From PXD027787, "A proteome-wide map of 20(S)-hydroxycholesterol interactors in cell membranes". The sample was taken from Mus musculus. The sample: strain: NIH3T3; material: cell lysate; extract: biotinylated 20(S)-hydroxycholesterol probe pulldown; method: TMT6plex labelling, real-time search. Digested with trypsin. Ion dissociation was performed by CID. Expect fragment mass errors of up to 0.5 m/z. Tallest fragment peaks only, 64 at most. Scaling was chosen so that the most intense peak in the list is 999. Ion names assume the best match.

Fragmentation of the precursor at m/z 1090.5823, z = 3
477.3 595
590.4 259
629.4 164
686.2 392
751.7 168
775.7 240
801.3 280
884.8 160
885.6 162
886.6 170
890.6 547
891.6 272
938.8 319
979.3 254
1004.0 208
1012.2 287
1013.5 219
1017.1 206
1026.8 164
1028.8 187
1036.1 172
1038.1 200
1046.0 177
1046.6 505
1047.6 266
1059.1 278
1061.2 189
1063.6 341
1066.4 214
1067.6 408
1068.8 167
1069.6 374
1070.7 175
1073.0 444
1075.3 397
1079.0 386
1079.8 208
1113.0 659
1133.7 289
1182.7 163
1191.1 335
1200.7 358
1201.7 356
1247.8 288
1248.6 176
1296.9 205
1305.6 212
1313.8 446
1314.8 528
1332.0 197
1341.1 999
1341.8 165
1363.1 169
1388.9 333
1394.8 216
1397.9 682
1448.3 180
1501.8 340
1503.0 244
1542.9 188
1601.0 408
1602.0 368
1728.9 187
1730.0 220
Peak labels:
477.3	y(2)+
590.4	y(3)+
629.4	b(4)+
751.7	b(13)++
775.7	y(5)+
801.3	b(14)++
886.6	b(7)+
890.6	y(6)+
891.6	y(6)+ M+1
938.8	b(16)++
979.3	y(16)++
1012.2	b(17)++
1026.8	y(17)-H2O++
1046.6	y(8)+
1047.6	y(8)+ M+1
1113.0	b(19)++
1133.7	y(9)+
1182.7	b(10)-H2O+
1191.1	b(21)++
1200.7	b(10)+
1247.8	y(10)+
1248.6	y(10)+ M+1
1305.6	b(23)++
1313.8	b(11)+
1341.1	b(24)++
1394.8	y(11)+
1501.8	b(13)+
1503.0	b(13)+ M+1
1601.0	b(14)+
1602.0	b(14)+ M+1
1728.9	b(15)+
1730.0	b(15)+ M+1
Peptide: (tmt)-SVVNGSINTVLGMVQFM(ox)NSGVDNAITK(tmt) [confident]
Modified residues: a TMT 6/10/11-plex tag on the N-terminus, oxidation on M17 and a TMT 6/10/11-plex tag on K27
Monoisotopic mass: 3268.7201 Da
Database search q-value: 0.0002
Protein's organism: Mus musculus
Measured neutral mass: 3268.725 Da
Stretches of unproven order: S1-N4, G5-I7, N8-V10, G12-M13, G20-V21, T26-K27